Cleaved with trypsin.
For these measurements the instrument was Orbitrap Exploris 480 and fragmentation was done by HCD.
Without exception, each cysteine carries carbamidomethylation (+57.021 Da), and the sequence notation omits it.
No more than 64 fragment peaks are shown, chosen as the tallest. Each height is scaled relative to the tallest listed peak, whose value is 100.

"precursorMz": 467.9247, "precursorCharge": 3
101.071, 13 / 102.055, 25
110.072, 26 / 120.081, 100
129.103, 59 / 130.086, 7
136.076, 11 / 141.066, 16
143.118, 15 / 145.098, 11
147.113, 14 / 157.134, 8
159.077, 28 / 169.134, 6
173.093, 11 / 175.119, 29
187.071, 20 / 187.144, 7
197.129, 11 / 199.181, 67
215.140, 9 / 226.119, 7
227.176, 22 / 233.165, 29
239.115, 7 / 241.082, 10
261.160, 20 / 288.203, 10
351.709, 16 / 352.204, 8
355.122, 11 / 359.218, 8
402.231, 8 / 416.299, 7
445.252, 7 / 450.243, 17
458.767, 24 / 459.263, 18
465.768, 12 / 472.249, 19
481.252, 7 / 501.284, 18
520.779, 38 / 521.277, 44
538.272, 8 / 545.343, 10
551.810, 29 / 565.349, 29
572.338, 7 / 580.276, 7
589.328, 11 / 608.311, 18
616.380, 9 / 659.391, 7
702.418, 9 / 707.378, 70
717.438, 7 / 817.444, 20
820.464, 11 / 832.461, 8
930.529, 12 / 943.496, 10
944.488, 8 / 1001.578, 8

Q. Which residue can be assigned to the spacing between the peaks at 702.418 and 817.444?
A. Gap 115.026: aspartate (D), residue mass 115.027.

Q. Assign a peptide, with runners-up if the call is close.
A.
* GEITAIDIKEGQK (secure, 99%)

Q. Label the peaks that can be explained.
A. 147.113 y1; 589.328 y5; 702.418 y6; 351.709 y6++; 817.444 y7; 930.529 y8; 465.768 y8++; 1001.578 y9; 501.284 y9++; 551.810 y10++; 187.071 b2; 472.249 b5; 129.103 y1-H2O; 130.086 y1-NH3; 159.077 a2; 101.071 immonium Q; 102.055 immonium E

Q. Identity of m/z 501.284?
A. m/z 501.284 is labelled y9++, which refers to the last 9 residues (AIDIKEGQK), charge 2+.

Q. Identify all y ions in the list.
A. y1, y5, y6, y7, y8, y9 and y10.

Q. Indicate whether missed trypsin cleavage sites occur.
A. 1, on the C-terminal side of K9.

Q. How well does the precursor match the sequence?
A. Using the theoretical m/z of 467.9243, one obtains an error of +0.8 ppm.